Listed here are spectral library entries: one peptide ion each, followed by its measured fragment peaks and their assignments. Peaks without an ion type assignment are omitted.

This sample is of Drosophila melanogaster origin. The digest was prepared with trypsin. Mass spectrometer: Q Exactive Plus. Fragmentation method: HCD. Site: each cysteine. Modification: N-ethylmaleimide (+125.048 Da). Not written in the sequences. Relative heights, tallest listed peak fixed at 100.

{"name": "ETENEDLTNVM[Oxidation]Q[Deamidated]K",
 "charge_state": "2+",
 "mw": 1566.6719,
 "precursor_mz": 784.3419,
 "peaks": [[129.103, 24, "y1-H2O"], [147.113, 44, "y1"], [203.103, 30, "a2"], [213.087, 71, "b2-H2O"], [231.098, 22, "b2"], [244.093, 52, "int. EN"], [245.077, 26, "int. ED"], [423.191, 83, "y3"], [457.158, 27, "b4-NH3"], [522.258, 31, "y4"], [585.215, 38, "b5-H2O"], [720.318, 44, "y6-NH3"], [737.348, 100, "y6"], [752.344, 31, "parent-CH4SO^2+"], [786.432, 26, "y7-CH4SO"], [850.435, 50, "y7"], [965.463, 77, "y8"], [1094.505, 77, "y9"], [1208.547, 60, "y10"]]}
ID confidence: 0.99

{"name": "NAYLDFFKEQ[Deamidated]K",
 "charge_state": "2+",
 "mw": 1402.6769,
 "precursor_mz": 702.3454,
 "peaks": [[102.056, 6, "imm(E)"], [120.081, 12, "imm(F)"], [129.102, 32, "y1-H2O"], [130.087, 7, "y1-NH3"], [136.076, 100, "imm(Y)"], [147.113, 16, "y1"], [158.093, 68, "a2"], [186.088, 53, "b2"], [207.113, 5, "int. AY-CO"], [229.118, 3, "int. LD"], [235.108, 5, "int. AY"], [249.160, 24, "int. YL-CO"], [258.145, 10, "y2-H2O"], [276.156, 10, "y2"], [276.170, 3, "int. FK"], [277.155, 7, "int. YL"], [331.141, 7, "b3-H2O"], [332.125, 8, "b3-NH3"], [349.151, 65, "b3"], [376.186, 4, "int. LDF"], [387.188, 9, "y3-H2O"], [392.181, 6, "int. YLD"], [471.733, 4, "y7^2+"], [528.274, 11, "y8^2+"], [533.293, 11, "y4"], [577.263, 4, "b5"], [609.806, 30, "y9^2+"], [645.323, 13, "y10^2+"], [680.363, 10, "y5"], [693.831, 11, "parent-NH3^2+"], [827.428, 21, "y6"], [924.446, 9, "y7-H2O"], [942.456, 51, "y7"], [1055.541, 58, "y8"], [1128.535, 8, "b9"], [1218.604, 40, "y9"], [1257.574, 4, "b10"]]}
ID confidence: 0.99

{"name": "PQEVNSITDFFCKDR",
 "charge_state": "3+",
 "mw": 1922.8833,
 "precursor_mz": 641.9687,
 "peaks": [[175.119, 80, "y1"], [226.119, 53, "b2"], [355.161, 29, "b3"], [470.721, 39, "y6^2+"], [578.757, 28, "y8^2+"], [636.298, 37, "parent-NH3^3+"], [646.299, 30, "y4"], [655.305, 32, "b6"], [793.364, 42, "y5"], [849.895, 40, "y13^2+"], [940.433, 43, "y6"], [1055.460, 41, "y7"], [1156.509, 100, "y8"]]}
ID confidence: 0.99